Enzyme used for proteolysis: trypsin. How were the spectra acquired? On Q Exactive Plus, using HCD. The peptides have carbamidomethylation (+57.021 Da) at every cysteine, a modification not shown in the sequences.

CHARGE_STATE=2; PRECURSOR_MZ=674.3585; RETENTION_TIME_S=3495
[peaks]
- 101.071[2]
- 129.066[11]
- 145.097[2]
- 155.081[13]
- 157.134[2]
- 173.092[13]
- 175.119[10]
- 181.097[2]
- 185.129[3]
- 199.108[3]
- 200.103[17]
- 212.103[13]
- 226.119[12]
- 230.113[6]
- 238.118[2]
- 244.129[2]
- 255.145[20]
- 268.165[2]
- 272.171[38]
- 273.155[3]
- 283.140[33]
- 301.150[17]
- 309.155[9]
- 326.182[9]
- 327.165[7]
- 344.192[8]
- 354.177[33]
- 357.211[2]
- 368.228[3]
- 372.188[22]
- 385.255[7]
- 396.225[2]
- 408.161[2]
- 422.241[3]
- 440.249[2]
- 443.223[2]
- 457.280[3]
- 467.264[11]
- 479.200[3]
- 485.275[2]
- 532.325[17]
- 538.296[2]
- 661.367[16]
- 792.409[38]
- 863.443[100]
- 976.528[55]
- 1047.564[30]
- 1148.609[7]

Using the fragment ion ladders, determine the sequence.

Precursor: m/z 674.3585; charge: 2+; neutral mass: 1346.702 Da.

Beginning at water plus a proton (19.018), read the y ions from the C-terminus:
y1 175.119: +156.101 = R
y2 272.171: +97.052 = P
y3 385.255: +113.084 = L/I
y4 532.325: +147.070 = F
y5 661.367: +129.042 = E
y6 792.409: +131.042 = M
y7 863.443: +71.034 = A
y8 976.528: +113.085 = L/I
y9 1047.564: +71.036 = A
y10 1148.609: +101.045 = T
Step from the final y ion to the whole peptide (MH+): 199.10 = possibly A + Q (order not shown)

b series, read from the N-terminus, beginning at a proton (1.007):
b? 129.066: +128.059 = possibly Q, or A + G (order not shown)
b? 200.103: +71.037 = A
b? 301.150: +101.047 = T
b? 372.188: +71.038 = A
b? 485.275: +113.087 = L/I

The steps fix (128.059 Da)ATALAMEFLPR, where a mass stands for residues that they leave open. I and L are not distinguished.

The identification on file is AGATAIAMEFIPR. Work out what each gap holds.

Gap 128.059 -> AG (128.059)
The whole peptide comes to 1346.702 Da, against 1346.702 measured.

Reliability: 99%
Peak annotations: 101.071: a2; 129.066: b2; 145.097: internal-AT-CO; 155.081: internal-AT-H2O; 157.134: internal-AI-CO; 173.092: internal-AT; 175.119: y1; 185.129: internal-AI; 200.103: b3; 212.103: internal-GAT-H2O; 226.119: internal-ATA-H2O; 230.113: internal-GAT; 244.129: internal-ATA; 255.145: y2-NH3; 272.171: y2; 273.155: a4; 283.140: b4-H2O; 301.150: b4; 344.192: a5; 354.177: b5-H2O; 357.211: internal-ATAI; 368.228: y3-NH3; 372.188: b5; 385.255: y3; 408.161: internal-MEF; 457.280: a6; 467.264: b6-H2O; 485.275: b6; 532.325: y4; 538.296: b7-H2O; 661.367: y5; 792.409: y6; 863.443: y7; 976.528: y8; 1047.564: y9; 1148.609: y10